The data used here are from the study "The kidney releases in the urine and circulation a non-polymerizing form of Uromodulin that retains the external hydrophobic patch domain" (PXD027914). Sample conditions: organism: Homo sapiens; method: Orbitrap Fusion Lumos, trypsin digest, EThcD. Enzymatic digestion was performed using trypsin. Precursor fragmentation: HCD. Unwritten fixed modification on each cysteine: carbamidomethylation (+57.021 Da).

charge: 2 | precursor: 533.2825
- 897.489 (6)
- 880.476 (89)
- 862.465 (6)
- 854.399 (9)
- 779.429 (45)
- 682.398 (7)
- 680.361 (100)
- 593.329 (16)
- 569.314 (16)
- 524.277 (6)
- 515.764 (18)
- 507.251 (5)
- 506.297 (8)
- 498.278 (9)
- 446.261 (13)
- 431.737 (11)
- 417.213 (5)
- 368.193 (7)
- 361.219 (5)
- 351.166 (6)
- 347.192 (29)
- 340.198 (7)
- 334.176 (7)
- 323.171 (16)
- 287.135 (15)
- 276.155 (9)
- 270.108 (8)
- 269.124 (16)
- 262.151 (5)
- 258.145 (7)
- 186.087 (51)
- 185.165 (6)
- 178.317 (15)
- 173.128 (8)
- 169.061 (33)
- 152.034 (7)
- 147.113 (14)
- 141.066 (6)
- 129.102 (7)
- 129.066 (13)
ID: GQTVSFVAEK [very strong, 99%]
Theoretical neutral mass: 1064.5502 Da; Mass error: +0.2 ppm; Intensity explained: 74%; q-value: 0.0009; Peptide ends: one end was not made by the enzyme; Order not shown by the fragments: G1-Q2
Peak labels: y6 at 680.361 | y8 at 880.476 | b2 at 186.087 | y7 at 779.429 | b2-NH3 at 169.061 | y3 at 347.192 | y5 at 593.329 | b3-H2O at 269.124 | b3 at 287.135 | y1 at 147.113 | y4 at 446.261 | y8-H2O++ at 431.737 | y2 at 276.155 | b3-NH3 at 270.108 | internal VSF at 334.176 | y2-H2O at 258.145 | y1-H2O at 129.102 | b4-H2O at 368.193 | precursor-H2O++ at 524.277 | y8-H2O at 862.465